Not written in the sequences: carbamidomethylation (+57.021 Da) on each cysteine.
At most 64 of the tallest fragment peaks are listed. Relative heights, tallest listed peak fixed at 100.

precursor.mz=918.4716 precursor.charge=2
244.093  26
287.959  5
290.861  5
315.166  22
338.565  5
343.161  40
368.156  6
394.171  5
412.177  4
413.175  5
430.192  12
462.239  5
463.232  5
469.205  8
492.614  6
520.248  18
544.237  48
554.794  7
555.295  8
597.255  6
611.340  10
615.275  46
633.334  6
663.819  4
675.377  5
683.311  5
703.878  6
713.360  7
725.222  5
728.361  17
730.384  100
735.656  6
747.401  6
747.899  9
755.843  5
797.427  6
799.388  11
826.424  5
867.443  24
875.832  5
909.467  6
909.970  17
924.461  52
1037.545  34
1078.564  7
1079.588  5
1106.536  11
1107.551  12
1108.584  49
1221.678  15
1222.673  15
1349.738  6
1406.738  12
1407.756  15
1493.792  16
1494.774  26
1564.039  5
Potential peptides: {"(+27.99)-TNVSGGAIALGHPLGGSGSR": 0.90}
Modifications: formylation on the N-terminus | Elemental formula: C76H126N26O27 | Calculated monoisotopic mass: 1834.9286 Da | Intensity explained: 81% | Bonds covered: 14 of 19 | Protein: 3-ketoacyl-CoA thiolase, mitochondrial (Acaa2, Q8BWT1) | Protein's organism: Mus musculus | Residues the ladder does not order: T1-N2, G16-R20
Annotated peaks: 244.093 = b2+, 315.166 = a3+, 343.161 = b3+, 412.177 = b4-H2O+, 413.175 = b4-NH3+, 430.192 = b4+, 463.232 = y5+, 469.205 = b5-H2O+, 520.248 = y6+, 544.237 = b6+, 554.794 = y12++, 555.295 = y12++ M+1, 597.255 = b7-H2O+, 611.340 = y13++, 615.275 = b7+, 633.334 = y7+, 675.377 = y15++, 703.878 = y16++, 713.360 = y8-NH3+, 728.361 = b8+, 730.384 = y8+, 747.401 = y17++, 747.899 = y17++ M+1, 799.388 = b9+, 867.443 = y9+, 909.467 = p-H2O++, 909.970 = p-NH3++, 924.461 = y10+, 1037.545 = y11+, 1108.584 = y12+, 1221.678 = y13+, 1222.673 = y13+ M+1, 1349.738 = y15+, 1406.738 = y16+, 1493.792 = y17+

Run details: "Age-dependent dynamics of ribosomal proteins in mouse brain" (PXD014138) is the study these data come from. The sample was taken from Mus musculus. Conditions of this sample: strain: CD-1 IGS. Proteolysis was carried out with trypsin. Recorded on Orbitrap Fusion.